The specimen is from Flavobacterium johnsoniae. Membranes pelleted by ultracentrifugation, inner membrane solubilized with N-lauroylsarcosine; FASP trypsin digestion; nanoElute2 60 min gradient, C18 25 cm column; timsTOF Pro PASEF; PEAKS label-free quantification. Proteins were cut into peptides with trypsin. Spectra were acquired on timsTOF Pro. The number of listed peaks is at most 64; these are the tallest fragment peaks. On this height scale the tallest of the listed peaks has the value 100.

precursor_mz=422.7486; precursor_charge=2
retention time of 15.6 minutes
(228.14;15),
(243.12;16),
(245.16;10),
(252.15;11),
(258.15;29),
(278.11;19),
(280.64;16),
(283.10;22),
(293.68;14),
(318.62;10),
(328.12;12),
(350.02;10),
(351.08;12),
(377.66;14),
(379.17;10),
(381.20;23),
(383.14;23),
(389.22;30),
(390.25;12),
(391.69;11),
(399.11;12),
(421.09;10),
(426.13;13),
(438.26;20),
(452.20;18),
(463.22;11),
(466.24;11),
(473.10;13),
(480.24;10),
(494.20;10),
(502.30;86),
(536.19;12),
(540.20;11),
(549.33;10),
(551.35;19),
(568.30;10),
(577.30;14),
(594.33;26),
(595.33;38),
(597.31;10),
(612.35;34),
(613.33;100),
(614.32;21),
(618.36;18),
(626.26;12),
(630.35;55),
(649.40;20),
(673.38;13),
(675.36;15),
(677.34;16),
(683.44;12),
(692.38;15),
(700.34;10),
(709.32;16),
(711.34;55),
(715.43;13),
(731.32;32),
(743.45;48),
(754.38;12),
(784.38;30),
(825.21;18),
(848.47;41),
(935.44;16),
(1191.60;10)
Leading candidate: TLQLNQK (95%)
Calculated mass: 843.4814 Da
Precursor mass error: +1.5 ppm
Cleavages seen: 4 of 6
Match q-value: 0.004
Observed mass: 843.483 Da
Order taken from the database: N5-K7
Peak labels: 258.15: y2-NH3, 389.22: y3, 502.30: y4, 613.33: y5-NH3, 630.35: y5, 743.45: y6